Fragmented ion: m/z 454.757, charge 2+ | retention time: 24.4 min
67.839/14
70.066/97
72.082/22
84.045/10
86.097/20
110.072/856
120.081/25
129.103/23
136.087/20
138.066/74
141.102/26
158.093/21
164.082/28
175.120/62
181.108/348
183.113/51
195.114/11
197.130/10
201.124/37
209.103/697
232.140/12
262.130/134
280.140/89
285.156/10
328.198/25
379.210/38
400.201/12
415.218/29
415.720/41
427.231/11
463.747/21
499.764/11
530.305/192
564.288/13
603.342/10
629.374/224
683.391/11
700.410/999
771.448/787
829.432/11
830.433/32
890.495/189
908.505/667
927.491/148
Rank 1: HAAVGQLGR
How sure: 0.99
Chemical formula: C38H65N15O11; Calculated monoisotopic mass: 907.4988 Da; Share of listed intensity explained: 85%; Backbone bonds with an ion: 7 of 8; From protein: Protein PML (PML, P29590); Position in protein: 262-270; Neutral mass: 907.499 Da; Residues whose order the peaks leave open: G5-Q6
Fragment assignments: 700.410 = y7, 110.072 = imm. H, 771.448 = y8, 209.103 = b2, 908.505 = precursor, 181.108 = a2, 629.374 = y6, 530.305 = y5, 262.130 = b3-H2O, 280.140 = b3, 175.120 = y1, 379.210 = b4, 328.198 = y3-NH3, 72.082 = imm. V, 158.093 = y1-NH3, 86.097 = imm. L/I, 564.288 = b6, 232.140 = y2, 683.391 = y7-NH3, 285.156 = int. VGQ, 84.045 = imm. Q-NH3

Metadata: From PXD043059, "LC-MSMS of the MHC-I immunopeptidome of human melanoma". Sample source (organism): Homo sapiens. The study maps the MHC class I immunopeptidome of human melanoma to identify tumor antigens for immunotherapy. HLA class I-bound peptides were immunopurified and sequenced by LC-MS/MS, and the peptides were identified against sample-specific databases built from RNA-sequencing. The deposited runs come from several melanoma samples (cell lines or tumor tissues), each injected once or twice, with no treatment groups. Experimental condition: extract: MHC class I immunoprecipitated peptides. Was there a digestion step? No, the peptides were measured without protease treatment. Measured on orbitrap.